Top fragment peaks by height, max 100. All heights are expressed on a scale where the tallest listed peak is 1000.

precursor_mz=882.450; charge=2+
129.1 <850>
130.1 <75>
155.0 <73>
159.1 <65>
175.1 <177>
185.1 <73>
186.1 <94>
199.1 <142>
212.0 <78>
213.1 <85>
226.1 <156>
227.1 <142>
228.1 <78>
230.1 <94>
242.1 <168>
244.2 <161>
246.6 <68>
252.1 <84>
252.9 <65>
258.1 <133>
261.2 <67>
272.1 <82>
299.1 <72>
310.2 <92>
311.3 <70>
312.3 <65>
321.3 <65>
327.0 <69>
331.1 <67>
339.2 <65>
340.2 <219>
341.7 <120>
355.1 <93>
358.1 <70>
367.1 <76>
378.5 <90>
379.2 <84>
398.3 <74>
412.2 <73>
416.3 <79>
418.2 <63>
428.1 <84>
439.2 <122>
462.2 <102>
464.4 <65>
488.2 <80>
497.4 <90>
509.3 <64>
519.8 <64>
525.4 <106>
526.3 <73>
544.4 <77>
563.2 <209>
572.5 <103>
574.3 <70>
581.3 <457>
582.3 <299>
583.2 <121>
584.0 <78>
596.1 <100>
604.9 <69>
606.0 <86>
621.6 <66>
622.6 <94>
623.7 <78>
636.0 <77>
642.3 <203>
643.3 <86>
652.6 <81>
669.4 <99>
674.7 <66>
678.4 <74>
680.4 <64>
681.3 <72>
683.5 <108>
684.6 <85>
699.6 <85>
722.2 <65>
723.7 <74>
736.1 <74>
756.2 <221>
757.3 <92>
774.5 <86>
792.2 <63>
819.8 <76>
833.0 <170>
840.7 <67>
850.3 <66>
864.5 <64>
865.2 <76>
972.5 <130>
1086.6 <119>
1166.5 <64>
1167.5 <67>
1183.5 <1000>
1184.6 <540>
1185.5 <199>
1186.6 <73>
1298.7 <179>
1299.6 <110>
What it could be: {"[Gln->pyro-Glu]-QLLKDPNSENPEQIR": "very strong, 99%"}
Modifications: cyclisation to pyroglutamate on the N-terminus | Bond coverage: 8 of 14 | Source protein: Telomerase-binding protein EST1A (Smg6, P61406) | Protein positions: 656-670 | Residues the ladder does not order: Q1-K4, S8-E9, P11-E12, Q13-I14
Marked peaks:
y10	1183.5
y10 iso1	1184.6
b5	581.3
y6	756.2
b5-H2O	563.2
y5	642.3
y11	1298.7
y1	175.1
y8	972.5
y9	1086.6
y11 iso1	1299.6
a3	310.2
y6 iso1	757.3
b7-H2O	774.5
y5 iso1	643.3
y3	416.3
y3-H2O	398.3
b6	678.4
b3-NH3	321.3
y10-NH3	1166.5

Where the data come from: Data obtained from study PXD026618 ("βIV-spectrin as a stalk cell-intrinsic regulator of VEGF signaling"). Sample organism: Mus musculus. The sample: material: endothelial cells. Instrument for these spectra: Orbitrap Fusion Lumos. Fragments were measured at unit resolution, so match them within 0.5 m/z.